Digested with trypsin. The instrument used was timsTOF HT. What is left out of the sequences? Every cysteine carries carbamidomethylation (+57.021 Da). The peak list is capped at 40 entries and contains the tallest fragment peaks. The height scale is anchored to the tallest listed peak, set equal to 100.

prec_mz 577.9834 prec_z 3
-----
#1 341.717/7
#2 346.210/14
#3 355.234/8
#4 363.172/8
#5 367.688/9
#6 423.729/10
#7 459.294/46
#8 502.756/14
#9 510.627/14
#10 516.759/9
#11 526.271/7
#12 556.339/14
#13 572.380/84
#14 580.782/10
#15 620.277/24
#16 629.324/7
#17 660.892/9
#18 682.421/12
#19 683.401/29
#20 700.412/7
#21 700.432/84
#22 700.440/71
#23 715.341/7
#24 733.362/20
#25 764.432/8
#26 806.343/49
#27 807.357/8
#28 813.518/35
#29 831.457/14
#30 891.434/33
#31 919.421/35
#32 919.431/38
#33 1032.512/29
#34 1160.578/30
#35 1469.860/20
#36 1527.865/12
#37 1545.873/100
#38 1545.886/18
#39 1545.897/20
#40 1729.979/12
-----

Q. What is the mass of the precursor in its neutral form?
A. Taking the proton mass 1.00728 off the m/z and then multiplying by 3 gives 1730.928 Da.

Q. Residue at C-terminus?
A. Lysine (K).

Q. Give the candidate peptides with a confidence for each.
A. ADPQHAGELLQLLAAGK
How sure: 99%

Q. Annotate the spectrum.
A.
m/z 346.210: y4+
m/z 355.234: LLQ internal
m/z 459.294: y5+
m/z 516.759: b10++
m/z 572.380: y6+
m/z 580.782: b11++
m/z 620.277: b6+
m/z 660.892: y13++
m/z 683.401: y7-NH3+
m/z 700.432: y7+
m/z 764.432: y15-H2O++
m/z 806.343: b8+
m/z 813.518: y8+
m/z 891.434: a9+
m/z 919.431: b9+
m/z 1032.512: b10+
m/z 1160.578: b11+
m/z 1527.865: y15-H2O+
m/z 1545.873: y15+

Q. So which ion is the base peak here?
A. m/z: 1545.873 | Ion: y15+ | Description: the last 15 residues (PQHAGELLQLLAAGK), charge 1+

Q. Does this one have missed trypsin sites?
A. The peptide contains none.

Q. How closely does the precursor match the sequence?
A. The m/z calculates to 577.9845, so the error is -1.8 ppm.